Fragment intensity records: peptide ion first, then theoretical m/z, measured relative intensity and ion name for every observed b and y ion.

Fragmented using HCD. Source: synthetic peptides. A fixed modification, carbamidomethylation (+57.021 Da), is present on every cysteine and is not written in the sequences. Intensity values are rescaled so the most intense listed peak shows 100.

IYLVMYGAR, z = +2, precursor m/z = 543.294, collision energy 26
- moz: 175.119 rel_int: 3 assignment: y1
- moz: 277.155 rel_int: 60 assignment: b2
- moz: 303.178 rel_int: 5 assignment: y3
- moz: 390.239 rel_int: 23 assignment: b3
- moz: 466.241 rel_int: 18 assignment: y4
- moz: 489.307 rel_int: 4 assignment: b4
- moz: 597.281 rel_int: 49 assignment: y5
- moz: 620.348 rel_int: 2 assignment: b5
- moz: 696.350 rel_int: 56 assignment: y6
- moz: 809.434 rel_int: 100 assignment: y7
- moz: 972.497 rel_int: 21 assignment: y8

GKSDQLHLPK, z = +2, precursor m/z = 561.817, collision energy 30
- moz: 147.113 rel_int: 27 assignment: y1
- moz: 186.124 rel_int: 31 assignment: b2
- moz: 244.166 rel_int: 100 assignment: y2
- moz: 273.156 rel_int: 5 assignment: b3
- moz: 357.250 rel_int: 15 assignment: y3
- moz: 383.696 rel_int: 6 assignment: b7^2
- moz: 388.183 rel_int: 7 assignment: b4
- moz: 440.238 rel_int: 6 assignment: b8^2
- moz: 469.259 rel_int: 10 assignment: y8^2
- moz: 488.764 rel_int: 3 assignment: b9^2
- moz: 494.309 rel_int: 7 assignment: y4
- moz: 533.306 rel_int: 6 assignment: y9^2
- moz: 607.393 rel_int: 2 assignment: y5
- moz: 629.325 rel_int: 6 assignment: b6
- moz: 735.451 rel_int: 8 assignment: y6
- moz: 766.384 rel_int: 18 assignment: b7
- moz: 850.478 rel_int: 11 assignment: y7
- moz: 879.468 rel_int: 61 assignment: b8
- moz: 937.510 rel_int: 51 assignment: y8

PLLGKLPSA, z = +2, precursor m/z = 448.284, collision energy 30
- moz: 177.087 rel_int: 4 assignment: y2
- moz: 211.144 rel_int: 100 assignment: b2
- moz: 274.140 rel_int: 67 assignment: y3
- moz: 324.228 rel_int: 13 assignment: b3
- moz: 360.244 rel_int: 5 assignment: b7^2
- moz: 387.224 rel_int: 17 assignment: y4
- moz: 403.760 rel_int: 6 assignment: b8^2
- moz: 509.345 rel_int: 14 assignment: b5
- moz: 515.319 rel_int: 6 assignment: y5
- moz: 572.340 rel_int: 34 assignment: y6
- moz: 622.429 rel_int: 15 assignment: b6
- moz: 685.424 rel_int: 97 assignment: y7
- moz: 798.508 rel_int: 33 assignment: y8

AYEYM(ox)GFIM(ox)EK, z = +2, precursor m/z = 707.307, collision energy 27
- moz: 147.113 rel_int: 7 assignment: y1
- moz: 235.108 rel_int: 100 assignment: b2
- moz: 276.155 rel_int: 11 assignment: y2
- moz: 364.150 rel_int: 45 assignment: b3
- moz: 423.191 rel_int: 43 assignment: y3
- moz: 444.204 rel_int: 12 assignment: y7^2
- moz: 525.735 rel_int: 24 assignment: y8^2
- moz: 527.214 rel_int: 8 assignment: b4
- moz: 536.275 rel_int: 28 assignment: y4
- moz: 590.257 rel_int: 4 assignment: y9^2
- moz: 671.788 rel_int: 9 assignment: y10^2
- moz: 674.249 rel_int: 5 assignment: b5
- moz: 683.343 rel_int: 9 assignment: y5
- moz: 731.271 rel_int: 1 assignment: b6
- moz: 740.365 rel_int: 63 assignment: y6
- moz: 878.339 rel_int: 2 assignment: b7
- moz: 887.400 rel_int: 32 assignment: y7
- moz: 991.423 rel_int: 2 assignment: b8
- moz: 1050.464 rel_int: 39 assignment: y8
- moz: 1179.506 rel_int: 24 assignment: y9

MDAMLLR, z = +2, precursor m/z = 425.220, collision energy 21
- moz: 175.119 rel_int: 6 assignment: y1
- moz: 247.075 rel_int: 53 assignment: b2
- moz: 288.203 rel_int: 10 assignment: y2
- moz: 302.186 rel_int: 1 assignment: y5^2
- moz: 318.112 rel_int: 23 assignment: b3
- moz: 401.287 rel_int: 28 assignment: y3
- moz: 449.152 rel_int: 3 assignment: b4
- moz: 532.328 rel_int: 28 assignment: y4
- moz: 562.236 rel_int: 2 assignment: b5
- moz: 603.365 rel_int: 93 assignment: y5
- moz: 718.392 rel_int: 100 assignment: y6

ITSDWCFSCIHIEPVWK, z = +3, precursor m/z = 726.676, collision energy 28
- moz: 147.113 rel_int: 12 assignment: y1
- moz: 215.139 rel_int: 49 assignment: b2
- moz: 333.192 rel_int: 24 assignment: y2
- moz: 417.198 rel_int: 8 assignment: b4
- moz: 454.753 rel_int: 6 assignment: y7^2
- moz: 529.313 rel_int: 38 assignment: y4
- moz: 591.310 rel_int: 8 assignment: y9^2
- moz: 603.277 rel_int: 4 assignment: b5
- moz: 634.826 rel_int: 19 assignment: y10^2
- moz: 658.356 rel_int: 14 assignment: y5
- moz: 708.361 rel_int: 35 assignment: y11^2
- moz: 771.440 rel_int: 10 assignment: y6
- moz: 788.376 rel_int: 67 assignment: y12^2
- moz: 881.416 rel_int: 45 assignment: y13^2
- moz: 908.499 rel_int: 21 assignment: y7
- moz: 938.929 rel_int: 24 assignment: y14^2
- moz: 982.445 rel_int: 100 assignment: y15^2
- moz: 1021.583 rel_int: 7 assignment: y8
- moz: 1032.969 rel_int: 43 assignment: y16^2
- moz: 1181.614 rel_int: 5 assignment: y9
- moz: 1268.646 rel_int: 13 assignment: y10
- moz: 1407.582 rel_int: 1 assignment: b11
- moz: 1415.714 rel_int: 7 assignment: y11

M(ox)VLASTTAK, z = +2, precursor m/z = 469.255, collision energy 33
- moz: 147.113 rel_int: 29 assignment: y1
- moz: 218.150 rel_int: 15 assignment: y2
- moz: 247.111 rel_int: 32 assignment: b2
- moz: 319.198 rel_int: 16 assignment: y3
- moz: 360.195 rel_int: 18 assignment: b3
- moz: 420.245 rel_int: 15 assignment: y4
- moz: 431.232 rel_int: 2 assignment: b4
- moz: 507.277 rel_int: 33 assignment: y5
- moz: 578.314 rel_int: 61 assignment: y6
- moz: 691.398 rel_int: 100 assignment: y7
- moz: 790.467 rel_int: 11 assignment: y8